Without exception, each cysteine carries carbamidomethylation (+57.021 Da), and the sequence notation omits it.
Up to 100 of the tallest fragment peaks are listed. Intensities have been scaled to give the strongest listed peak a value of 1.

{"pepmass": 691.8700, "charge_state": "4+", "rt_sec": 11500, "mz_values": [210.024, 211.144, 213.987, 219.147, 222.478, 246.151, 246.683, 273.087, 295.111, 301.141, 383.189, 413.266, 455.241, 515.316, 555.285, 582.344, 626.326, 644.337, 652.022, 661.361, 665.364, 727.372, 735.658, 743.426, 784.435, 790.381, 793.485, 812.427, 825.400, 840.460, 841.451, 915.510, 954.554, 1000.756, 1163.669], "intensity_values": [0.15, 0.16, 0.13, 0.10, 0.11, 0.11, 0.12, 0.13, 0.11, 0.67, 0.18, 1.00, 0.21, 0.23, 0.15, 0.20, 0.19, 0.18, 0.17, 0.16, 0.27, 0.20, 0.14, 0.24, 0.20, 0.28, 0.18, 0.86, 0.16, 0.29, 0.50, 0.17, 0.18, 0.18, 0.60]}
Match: DGKIPPGFPGVEYMLPLLLTAVHDGK [fairly high]
Precursor error: -5.8 ppm | Bonds covered: 9 of 25 | Order not fixed by the main ion series: D1-I4, P5-G7, G10-L15, P16-L18, V22-K26
Fragment assignments: 211.14 int(IP) | 295.11 int(YM) | 455.24 b9++ | 555.29 y5 | 582.34 y11++ | 626.33 y6 | 665.36 b7 | 727.37 y7 | 784.44 y22+++ | 812.43 b8 | 840.46 y8 | 841.45 y15-H2O++ | 1163.67 y11

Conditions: Material from Caenorhabditis elegans was analysed. The sample: material: whole worms; extract: tryptic digest of worm lysate. Protein cleavage by trypsin. Data were collected on Q Exactive.